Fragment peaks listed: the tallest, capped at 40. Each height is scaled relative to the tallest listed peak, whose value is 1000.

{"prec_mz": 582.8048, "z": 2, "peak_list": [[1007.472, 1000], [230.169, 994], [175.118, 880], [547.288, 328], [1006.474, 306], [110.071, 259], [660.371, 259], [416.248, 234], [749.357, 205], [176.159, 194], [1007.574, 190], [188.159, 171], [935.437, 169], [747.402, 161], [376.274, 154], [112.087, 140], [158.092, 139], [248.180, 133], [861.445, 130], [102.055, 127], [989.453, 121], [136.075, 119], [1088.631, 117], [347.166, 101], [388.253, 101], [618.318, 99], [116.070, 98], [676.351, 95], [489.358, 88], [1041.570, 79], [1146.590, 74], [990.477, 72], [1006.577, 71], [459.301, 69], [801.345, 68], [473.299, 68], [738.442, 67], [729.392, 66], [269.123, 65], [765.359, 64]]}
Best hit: [TMT6plex]-WMLSNER
Probability correct: 99%
Alternatives: nothing close
Modifications: a TMT 6/10/11-plex tag on the N-terminus
Mass error: -0.8 ppm
Backbone bonds with an ion: 6 of 6
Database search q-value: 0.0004
Source protein: Signal transducer and activator of transcription (NEMVEDRAFT_v1g241935, A7S084)
Protein's organism: Nematostella vectensis
Fragment annotation: 102.055 [E immonium], 112.087 [R-NH3 immonium], 158.092 [y1-NH3], 175.118 [y1], 230.169 [cleaved tag], 388.253 [a1], 416.248 [b1], 547.288 [b2], 618.318 [y5], 660.371 [b3], 729.392 [b4-H2O], 747.402 [b4], 749.357 [y6], 861.445 [b5]

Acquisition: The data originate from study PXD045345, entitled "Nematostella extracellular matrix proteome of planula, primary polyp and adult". Origin (species): Nematostella vectensis. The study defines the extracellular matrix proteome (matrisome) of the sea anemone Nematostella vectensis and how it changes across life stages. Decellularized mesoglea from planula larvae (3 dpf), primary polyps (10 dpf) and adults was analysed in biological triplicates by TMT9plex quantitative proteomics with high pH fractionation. The sample: material: decellularized mesoglea (extracellular matrix). The peptides come from proteins digested with trypsin. Instrument of acquisition: Q Exactive.